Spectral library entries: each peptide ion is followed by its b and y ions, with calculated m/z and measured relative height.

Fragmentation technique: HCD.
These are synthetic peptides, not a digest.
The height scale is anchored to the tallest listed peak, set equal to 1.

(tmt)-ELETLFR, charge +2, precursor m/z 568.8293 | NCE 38
{962.540, 0.200}(b6) {815.471, 0.620}(b5) {778.446, 0.390}(y6) {702.387, 1.000}(b4) {665.362, 0.130}(y5)
{601.339, 0.680}(b3) {536.319, 0.430}(y4) {472.297, 0.250}(b2) {435.271, 0.060}(y3) {359.213, 0.400}(b1)
{322.187, 0.100}(y2) {175.119, 1.000}(y1)

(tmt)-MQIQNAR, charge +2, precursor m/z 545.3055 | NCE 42
{844.455, 0.150}(b5) {730.412, 0.330}(b4) {729.400, 0.220}(y6) {602.353, 0.510}(b3) {601.342, 0.140}(y5)
{489.269, 1.000}(b2) {488.258, 0.120}(y4) {361.211, 0.410}(b1) {360.199, 0.060}(y3) {246.156, 0.110}(y2)
{175.119, 0.980}(y1)

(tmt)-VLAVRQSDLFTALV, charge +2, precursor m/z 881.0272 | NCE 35
{1530.884, 0.050}(b12) {1459.847, 0.040}(b11) {1432.816, 0.110}(y13) {1358.799, 0.070}(b10) {1319.732, 0.050}(y12)
{1248.695, 0.020}(y11) {1211.731, 0.060}(b9) {1149.626, 0.020}(y10) {1098.647, 0.160}(b8) {822.488, 0.310}(b13(2+))
{768.529, 0.020}(b5) {765.946, 0.940}(b12(2+)) {730.427, 0.980}(b11(2+)) {679.903, 0.450}(b10(2+)) {612.428, 0.140}(b4)
{606.369, 0.260}(b9(2+)) {550.324, 0.330}(y5) {549.827, 1.000}(b8(2+)) {513.360, 0.120}(b3) {492.314, 0.030}(b7(2+))
{442.323, 0.120}(b2) {329.239, 0.270}(b1) {302.207, 0.010}(y3) {231.170, 0.190}(y2) {118.086, 0.010}(y1)

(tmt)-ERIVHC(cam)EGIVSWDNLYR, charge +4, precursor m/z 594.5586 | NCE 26
{1052.516, 0.070}(y8) {962.980, 0.020}(b14(2+)) {953.448, 0.440}(y7) {905.959, 0.030}(b13(2+)) {866.416, 0.240}(y6)
{755.406, 0.240}(b11(2+)) {711.890, 0.430}(b10(2+)) {680.336, 0.450}(y5) {662.356, 1.000}(b9(2+)) {605.814, 0.510}(b8(2+))
{604.308, 0.030}(b13(3+)) {577.303, 0.040}(b7(2+)) {565.309, 0.180}(y4) {526.762, 0.020}(y8(2+)) {512.782, 0.020}(b6(2+))
{503.940, 0.060}(b11(3+)) {477.227, 0.030}(y7(2+)) {474.929, 0.030}(b10(3+)) {451.266, 0.040}(y3) {441.906, 0.040}(b9(3+))
{433.711, 0.030}(y6(2+)) {432.766, 0.020}(b5(2+)) {404.212, 0.110}(b8(3+)) {385.204, 0.010}(b7(3+)) {338.182, 0.070}(y2)
{175.119, 0.030}(y1)

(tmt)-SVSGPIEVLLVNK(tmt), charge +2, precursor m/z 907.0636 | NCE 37
{1496.925, 0.070}(y12) {1437.851, 0.080}(b12) {1397.857, 0.230}(y11) {1323.808, 0.230}(b11) {1310.824, 0.180}(y10)
{1253.803, 0.180}(y9) {1224.740, 0.420}(b10) {1156.750, 0.040}(y8) {1111.656, 0.670}(b9) {1043.666, 0.220}(y7)
{998.572, 0.730}(b8) {914.624, 0.310}(y6) {899.504, 1.000}(b7) {815.555, 0.490}(y5) {770.461, 0.380}(b6)
{702.471, 0.570}(y4) {657.377, 0.090}(b5) {589.387, 0.660}(y3) {560.324, 0.600}(b4) {503.303, 0.650}(b3)
{490.319, 0.970}(y2) {416.271, 0.710}(b2) {376.276, 0.560}(y1) {317.202, 0.840}(b1)

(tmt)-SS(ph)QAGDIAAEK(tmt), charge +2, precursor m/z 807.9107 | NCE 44
{1003.562, 0.060}(y8) {932.525, 0.090}(y7) {855.345, 0.090}(b6) {760.477, 0.290}(y5) {647.393, 0.380}(y4)
{576.355, 0.470}(y3) {505.318, 0.390}(y2) {376.276, 1.000}(y1) {317.202, 0.650}(b1)

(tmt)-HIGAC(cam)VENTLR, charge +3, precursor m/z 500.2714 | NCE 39
{1019.494, 0.040}(y9) {962.472, 0.040}(y8) {891.435, 0.120}(y7) {867.471, 0.010}(b6) {768.402, 0.100}(b5)
{731.405, 0.300}(y6) {632.336, 0.620}(y5) {608.372, 0.390}(b4) {537.335, 0.320}(b3) {503.294, 0.340}(y4)
{498.760, 0.010}(b7(2+)) {480.313, 0.160}(b2) {389.251, 0.090}(y3) {384.705, 0.180}(b5(2+)) {367.229, 1.000}(b1)
{304.690, 0.220}(b4(2+)) {288.203, 0.060}(y2) {269.171, 0.550}(b3(2+)) {240.660, 0.070}(b2(2+)) {184.118, 0.050}(b1(2+))
{175.119, 0.240}(y1)